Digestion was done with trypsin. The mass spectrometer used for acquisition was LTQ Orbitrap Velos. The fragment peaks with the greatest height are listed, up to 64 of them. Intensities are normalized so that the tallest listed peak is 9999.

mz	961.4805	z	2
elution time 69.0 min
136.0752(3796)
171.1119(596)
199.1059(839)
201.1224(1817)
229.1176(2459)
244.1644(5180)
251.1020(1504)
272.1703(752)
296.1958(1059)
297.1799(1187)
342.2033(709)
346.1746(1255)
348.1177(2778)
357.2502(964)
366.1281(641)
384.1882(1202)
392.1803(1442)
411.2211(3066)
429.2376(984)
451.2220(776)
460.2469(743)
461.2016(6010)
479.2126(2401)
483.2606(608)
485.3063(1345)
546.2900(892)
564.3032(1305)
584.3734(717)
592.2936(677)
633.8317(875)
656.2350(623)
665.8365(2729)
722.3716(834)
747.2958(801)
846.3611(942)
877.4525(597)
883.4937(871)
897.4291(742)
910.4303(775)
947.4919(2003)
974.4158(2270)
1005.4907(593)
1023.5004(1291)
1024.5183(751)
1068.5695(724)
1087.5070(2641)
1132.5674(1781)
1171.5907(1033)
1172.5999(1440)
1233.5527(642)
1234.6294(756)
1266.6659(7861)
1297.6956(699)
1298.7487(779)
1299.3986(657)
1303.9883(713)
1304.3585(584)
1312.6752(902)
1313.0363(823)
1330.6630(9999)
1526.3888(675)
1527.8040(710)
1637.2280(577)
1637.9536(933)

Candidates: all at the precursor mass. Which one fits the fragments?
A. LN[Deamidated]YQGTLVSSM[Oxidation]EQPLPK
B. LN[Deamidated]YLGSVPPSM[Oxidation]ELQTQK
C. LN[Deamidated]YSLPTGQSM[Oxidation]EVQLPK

(C)
Matched b and y fragment ions: 4 for A, 2 for B and 13 for C.

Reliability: 98%
Ions assigned:
| m/z | ion |
|---|---|
| 136.08 | imm(Y) |
| 171.11 | internal PT-CO |
| 199.11 | internal PT |
| 201.12 | a2 |
| 229.12 | b2 |
| 244.16 | y2 |
| 251.10 | internal YS |
| 348.12 | internal N[Deamidated]YS-H2O |
| 357.25 | y3 |
| 366.13 | internal N[Deamidated]YS |
| 384.19 | internal PTGQ |
| 392.18 | b3 |
| 461.20 | b4-H2O |
| 479.21 | b4 |
| 485.31 | y4 |
| 564.30 | a5 |
| 584.37 | y5 |
| 592.29 | b5 |
| 633.83 | y12-CH4SO++ |
| 665.84 | y12++ |
| 722.37 | y13++ |
| 947.49 | y8 |
| 1068.57 | y10-CH4SO |
| 1132.57 | y10 |
| 1266.67 | y12-CH4SO |
| 1330.66 | y12 |